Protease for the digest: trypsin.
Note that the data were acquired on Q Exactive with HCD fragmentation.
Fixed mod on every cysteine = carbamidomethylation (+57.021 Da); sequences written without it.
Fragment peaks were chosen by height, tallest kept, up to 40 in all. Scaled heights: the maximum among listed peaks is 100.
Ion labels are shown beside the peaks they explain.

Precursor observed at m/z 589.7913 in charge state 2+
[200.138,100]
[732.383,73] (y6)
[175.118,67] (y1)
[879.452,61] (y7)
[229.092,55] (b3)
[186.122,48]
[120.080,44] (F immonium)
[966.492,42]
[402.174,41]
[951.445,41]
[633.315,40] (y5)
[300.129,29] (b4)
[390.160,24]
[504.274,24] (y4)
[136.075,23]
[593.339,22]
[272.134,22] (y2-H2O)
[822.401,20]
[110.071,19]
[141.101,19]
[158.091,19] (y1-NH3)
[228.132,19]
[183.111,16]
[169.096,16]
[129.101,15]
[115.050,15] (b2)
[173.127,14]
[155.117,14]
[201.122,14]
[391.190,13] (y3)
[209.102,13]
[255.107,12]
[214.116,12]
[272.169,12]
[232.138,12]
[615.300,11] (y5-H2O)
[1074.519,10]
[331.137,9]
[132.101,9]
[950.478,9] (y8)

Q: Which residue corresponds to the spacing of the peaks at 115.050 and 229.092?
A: It works out to 114.042, which fits asparagine (N) (residue mass 114.043).

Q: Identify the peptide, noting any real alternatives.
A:
1. GGNAFVEITDR - 99%

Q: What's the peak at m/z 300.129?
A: m/z 300.129 represents b4, namely the first 4 residues (GGNA), charge 1+.